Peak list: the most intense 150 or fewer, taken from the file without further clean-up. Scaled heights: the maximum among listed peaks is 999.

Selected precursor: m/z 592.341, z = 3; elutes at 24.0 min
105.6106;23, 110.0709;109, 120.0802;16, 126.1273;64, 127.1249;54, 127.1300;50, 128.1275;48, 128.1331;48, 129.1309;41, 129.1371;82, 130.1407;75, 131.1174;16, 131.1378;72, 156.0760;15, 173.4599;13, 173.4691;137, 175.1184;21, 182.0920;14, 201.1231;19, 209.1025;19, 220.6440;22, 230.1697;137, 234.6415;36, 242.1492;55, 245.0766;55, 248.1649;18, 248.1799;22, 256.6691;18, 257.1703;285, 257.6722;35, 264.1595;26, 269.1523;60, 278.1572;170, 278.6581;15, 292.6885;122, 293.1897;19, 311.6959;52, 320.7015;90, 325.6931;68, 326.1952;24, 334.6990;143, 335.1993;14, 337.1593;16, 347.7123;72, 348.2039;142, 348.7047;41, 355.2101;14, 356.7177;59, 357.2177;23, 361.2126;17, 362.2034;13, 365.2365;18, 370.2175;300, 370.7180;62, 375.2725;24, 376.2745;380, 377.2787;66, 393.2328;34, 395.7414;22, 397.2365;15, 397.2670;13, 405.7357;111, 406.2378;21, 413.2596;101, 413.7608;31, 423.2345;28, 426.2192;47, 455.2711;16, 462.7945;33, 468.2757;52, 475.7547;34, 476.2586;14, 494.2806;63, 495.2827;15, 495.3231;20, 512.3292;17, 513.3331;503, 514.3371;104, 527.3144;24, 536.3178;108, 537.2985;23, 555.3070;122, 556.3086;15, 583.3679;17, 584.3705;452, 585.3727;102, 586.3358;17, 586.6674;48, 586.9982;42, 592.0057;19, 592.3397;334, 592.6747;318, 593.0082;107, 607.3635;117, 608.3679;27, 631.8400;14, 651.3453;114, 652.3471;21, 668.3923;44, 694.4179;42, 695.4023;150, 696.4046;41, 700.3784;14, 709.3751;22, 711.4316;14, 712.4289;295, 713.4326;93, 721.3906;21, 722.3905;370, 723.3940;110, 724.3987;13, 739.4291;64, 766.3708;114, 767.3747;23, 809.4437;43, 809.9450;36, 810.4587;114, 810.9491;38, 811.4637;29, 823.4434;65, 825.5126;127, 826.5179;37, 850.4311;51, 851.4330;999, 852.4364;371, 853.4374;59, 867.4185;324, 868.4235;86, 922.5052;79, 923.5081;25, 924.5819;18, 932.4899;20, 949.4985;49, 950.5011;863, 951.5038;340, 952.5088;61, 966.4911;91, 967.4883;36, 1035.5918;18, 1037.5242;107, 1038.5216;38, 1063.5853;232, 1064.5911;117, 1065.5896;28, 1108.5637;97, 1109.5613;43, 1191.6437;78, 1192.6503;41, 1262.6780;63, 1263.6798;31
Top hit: (tmt)-YTIDEVIQAHK(tmt) (high, 99%)
Molecular formula: C75[13C]8H133N17[15N]2O23 | Calculated monoisotopic mass: 1774.0031 Da | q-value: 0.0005 | Protein match: Branched-chain-amino-acid aminotransferase (CTHT_0062930, G0SE93) | Location: 336-346 | Taxon: Chaetomium thermophilum | Observed mass: 1774.001 Da
Fragment ions:
376.27,y1
513.33,y2
257.17,y2(2+)
584.37,y3
292.69,y3(2+)
712.43,y4
356.72,y4(2+)
825.51,y5
413.26,y5(2+)
924.58,y6
462.79,y6(2+)
527.31,y7(2+)
393.23,b1
494.28,b2
607.36,b3
722.39,b4
851.43,b5
950.50,b6
1063.59,b7
1191.64,b8
1262.68,b9
700.38,b10(2+)
495.32,y2-H2O
694.42,y4-H2O
695.40,y4-NH3
348.20,y4-NH3(2+)
932.49,b6-H2O
365.24,a1
823.44,a5
922.51,a6
1035.59,a7
586.34,p-H2O(3+)
586.67,p-NH3(3+)
592.34,p(3+)
209.10,int(AH)
242.15,int(IQ)
245.08,int(DE)
337.16,int(QAH)
110.07,H immonium
230.17,whole tag
126.13,tag reporter
127.12,tag reporter
127.13,tag reporter
128.13,tag reporter
128.13,tag reporter
129.13,tag reporter
129.14,tag reporter
130.14,tag reporter
131.14,tag reporter
257.67,y2(2+) isotope
293.19,y3(2+) isotope
348.70,y4-NH3(2+) isotope
357.22,y4(2+) isotope
377.28,y1 isotope
413.76,y5(2+) isotope
495.28,b2 isotope
514.34,y2 isotope
585.37,y3 isotope
587.00,p-NH3(3+) isotope
592.67,p(3+) isotope
593.01,p(3+) 2nd isotope
608.37,b3 isotope
696.40,y4-NH3 isotope
713.43,y4 isotope
723.39,b4 isotope
724.40,b4 2nd isotope
826.52,y5 isotope
852.44,b5 isotope
853.44,b5 2nd isotope
923.51,a6 isotope
951.50,b6 isotope
952.51,b6 2nd isotope
1064.59,b7 isotope
1065.59,b7 2nd isotope
1192.65,b8 isotope
1263.68,b9 isotope

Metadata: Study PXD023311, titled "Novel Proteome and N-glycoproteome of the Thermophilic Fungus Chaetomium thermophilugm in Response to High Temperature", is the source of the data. Origin (species): Thermochaetoides thermophila. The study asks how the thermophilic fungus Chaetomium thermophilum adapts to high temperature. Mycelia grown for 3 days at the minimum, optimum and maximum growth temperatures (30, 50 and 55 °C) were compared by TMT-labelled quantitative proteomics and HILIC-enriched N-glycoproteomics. Recorded for this sample: strain: CGMCC 3.17990; material: mycelium; medium: CCM medium; time: 3 days growth; temperature: 30, 50 and 55 °C mixed in one TMT set; fraction: 5. Proteolytic enzyme: trypsin. Fragmentation was carried out by HCD, with Q Exactive Plus as the instrument.